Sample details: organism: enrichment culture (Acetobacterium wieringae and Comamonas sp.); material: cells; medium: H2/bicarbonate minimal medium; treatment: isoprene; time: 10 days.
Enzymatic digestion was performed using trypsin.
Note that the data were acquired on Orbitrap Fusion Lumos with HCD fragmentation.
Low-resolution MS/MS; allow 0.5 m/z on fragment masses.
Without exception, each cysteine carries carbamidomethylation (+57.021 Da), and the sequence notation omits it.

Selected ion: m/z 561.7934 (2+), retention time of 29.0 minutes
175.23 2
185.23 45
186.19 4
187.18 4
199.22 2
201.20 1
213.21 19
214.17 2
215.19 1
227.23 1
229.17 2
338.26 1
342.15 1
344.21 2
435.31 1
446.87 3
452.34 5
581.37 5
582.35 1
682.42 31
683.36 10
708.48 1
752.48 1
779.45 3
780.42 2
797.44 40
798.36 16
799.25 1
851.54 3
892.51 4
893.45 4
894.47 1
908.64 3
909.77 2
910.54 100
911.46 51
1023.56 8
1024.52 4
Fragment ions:
* 175.23 = y(1)
* 185.23 = a(2)
* 213.21 = b(2)
* 338.26 = y(2)
* 446.87 = y(7)-H2O²⁺
* 452.34 = y(3)
* 581.37 = y(4)
* 582.35 = y(4) M+1
* 682.42 = y(5)
* 683.36 = y(5) M+1
* 779.45 = y(6)-H2O
* 797.44 = y(6)
* 798.36 = y(6) M+1
* 892.51 = y(7)-H2O
* 910.54 = y(7)
* 911.46 = y(7) M+1
* 1023.56 = y(8)
* 1024.52 = y(8) M+1
Peptide: VILDTENYR
Probability: 0.99
Modifications: none | Monoisotopic mass: 1121.5717 Da | Error: +0.5 ppm | Bond coverage: 8 of 8 | Stretches of unproven order: none